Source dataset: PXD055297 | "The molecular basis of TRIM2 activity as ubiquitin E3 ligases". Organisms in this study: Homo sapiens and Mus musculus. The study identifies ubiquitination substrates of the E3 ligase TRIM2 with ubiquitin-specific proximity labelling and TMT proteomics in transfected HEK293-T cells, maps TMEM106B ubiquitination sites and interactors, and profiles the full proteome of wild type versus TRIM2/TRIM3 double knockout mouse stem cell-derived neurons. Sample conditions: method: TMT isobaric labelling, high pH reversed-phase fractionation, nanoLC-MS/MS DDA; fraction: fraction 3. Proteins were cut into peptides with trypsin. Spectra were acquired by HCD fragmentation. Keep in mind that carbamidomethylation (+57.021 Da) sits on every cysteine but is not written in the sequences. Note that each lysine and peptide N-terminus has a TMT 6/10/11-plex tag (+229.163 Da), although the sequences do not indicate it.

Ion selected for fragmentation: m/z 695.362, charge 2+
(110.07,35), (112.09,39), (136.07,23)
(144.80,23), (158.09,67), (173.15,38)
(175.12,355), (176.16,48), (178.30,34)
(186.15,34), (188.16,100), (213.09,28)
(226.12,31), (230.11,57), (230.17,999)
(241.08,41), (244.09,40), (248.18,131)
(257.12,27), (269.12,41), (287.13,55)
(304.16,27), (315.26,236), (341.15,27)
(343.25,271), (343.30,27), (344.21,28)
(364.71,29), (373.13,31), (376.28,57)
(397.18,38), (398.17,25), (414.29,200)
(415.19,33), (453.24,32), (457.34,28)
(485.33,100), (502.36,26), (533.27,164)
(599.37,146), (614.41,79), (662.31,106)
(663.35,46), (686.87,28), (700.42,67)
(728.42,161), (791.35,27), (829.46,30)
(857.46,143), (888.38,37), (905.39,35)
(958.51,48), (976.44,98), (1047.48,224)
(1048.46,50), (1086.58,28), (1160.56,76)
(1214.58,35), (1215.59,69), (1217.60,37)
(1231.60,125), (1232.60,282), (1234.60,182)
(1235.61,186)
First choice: IAANEETQER, 99%
Molecular formula: C54[13C]4H97N16[15N]O22
Calculated monoisotopic mass: 1388.7099 Da
Intensity explained: 64%
Cleavages seen: 9 of 9
Order not shown by the fragments: none
Assignments:
175.12,y1+
304.16,y2+
533.27,y4+
662.31,y5+
791.35,y6+
905.39,y7+
976.44,y8+
1047.48,y9+
343.25,b1+
414.29,b2+
485.33,b3+
599.37,b4+
728.42,b5+
857.46,b6+
958.51,b7+
1086.58,b8+
158.09,y1-NH3+
287.13,y2-NH3+
415.19,y3-NH3+
888.38,y7-NH3+
315.26,a1+
457.34,a3+
700.42,a5+
829.46,a6+
230.11,int TQ
244.09,int NE
257.12,int AAN
112.09,immonium R-NH3
230.17,tag ion